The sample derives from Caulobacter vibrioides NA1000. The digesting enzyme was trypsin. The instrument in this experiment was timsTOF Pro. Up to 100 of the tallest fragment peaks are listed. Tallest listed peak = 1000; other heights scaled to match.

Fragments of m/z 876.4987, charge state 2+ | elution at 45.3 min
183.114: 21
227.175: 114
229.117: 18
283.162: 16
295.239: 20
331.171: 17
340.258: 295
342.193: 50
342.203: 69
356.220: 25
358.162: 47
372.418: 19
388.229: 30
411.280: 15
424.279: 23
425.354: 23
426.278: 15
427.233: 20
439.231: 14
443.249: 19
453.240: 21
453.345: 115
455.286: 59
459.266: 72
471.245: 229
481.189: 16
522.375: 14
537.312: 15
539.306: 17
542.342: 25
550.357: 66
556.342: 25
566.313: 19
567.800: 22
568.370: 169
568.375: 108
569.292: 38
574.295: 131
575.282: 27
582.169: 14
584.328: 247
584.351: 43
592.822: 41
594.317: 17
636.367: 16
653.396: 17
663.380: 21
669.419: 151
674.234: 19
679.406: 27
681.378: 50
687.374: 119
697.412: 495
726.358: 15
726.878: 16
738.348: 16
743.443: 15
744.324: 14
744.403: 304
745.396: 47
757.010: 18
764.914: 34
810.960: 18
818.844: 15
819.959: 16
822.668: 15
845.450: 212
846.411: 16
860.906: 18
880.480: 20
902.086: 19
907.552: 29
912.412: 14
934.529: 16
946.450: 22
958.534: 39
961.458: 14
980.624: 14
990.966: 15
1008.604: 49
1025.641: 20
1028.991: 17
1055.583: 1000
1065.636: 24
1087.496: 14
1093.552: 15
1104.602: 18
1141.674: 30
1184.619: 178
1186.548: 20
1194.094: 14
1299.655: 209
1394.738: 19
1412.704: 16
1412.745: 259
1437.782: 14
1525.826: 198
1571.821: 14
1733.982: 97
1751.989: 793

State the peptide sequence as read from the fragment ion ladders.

At charge 2+, a precursor m/z of 876.4987 gives a neutral mass of 1750.983 Da.

y ions read from the C-terminal end; the starting point is water plus a proton (19.018):
y ion 388.229: +369.211 = a gap of unknown composition
y ion 459.266: +71.037 = A
y ion 574.295: +115.029 = D
y ion 687.374: +113.079 = L/I
y ion 744.403: +57.029 = G
y ion 845.450: +101.047 = T
y ion 958.534: +113.084 = L/I
y ion 1055.583: +97.049 = P
y ion 1184.619: +129.036 = E
y ion 1299.655: +115.036 = D
y ion 1412.745: +113.090 = L/I
y ion 1525.826: +113.081 = L/I
MH+ exceeds the last y ion by 226.16, corresponding to possibly L/I + L/I

The b ions, taken from the N-terminus, build up from a proton (1.007):
b2 227.175: +226.168 = possibly L/I + L/I
b3 340.258: +113.083 = L/I
b4 453.345: +113.087 = L/I
b5 568.370: +115.025 = D
b6 697.412: +129.042 = E
b8 907.552: +210.140 = tentatively L/I + P, order unknown
b9 1008.604: +101.052 = T
b10 1065.636: +57.032 = G

Partial sequence: [226.168 Da]LLDEPLTGLDA[369.211 Da]. L stands for leucine or isoleucine, which have the same mass.

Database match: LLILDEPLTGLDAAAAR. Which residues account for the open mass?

Gap 226.168 -> LL (226.168)
Gap 369.211 -> AAAR (369.212)
Whole peptide: calculated 1750.983 Da, measured 1750.983.

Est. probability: 0.99
Marked peaks: {"227.175": "b2", "229.117": "int. LD", "340.258": "b3", "342.203": "int. ILD", "358.162": "int. LDE", "388.229": "y4", "453.345": "b4", "455.286": "int. LILD", "459.266": "y5", "471.245": "int. ILDE", "550.357": "b5-H2O", "568.370": "b5", "574.295": "y6", "592.822": "y12(2+)", "669.419": "a6", "679.406": "b6-H2O", "687.374": "y7", "697.412": "b6", "744.403": "y8", "810.960": "y16-H2O(2+)", "819.959": "y16(2+)", "845.450": "y9", "907.552": "b8", "958.534": "y10", "1008.604": "b9", "1055.583": "y11", "1065.636": "b10", "1184.619": "y12", "1299.655": "y13", "1394.738": "y14-H2O", "1412.745": "y14", "1525.826": "y15", "1751.989": "precursor"}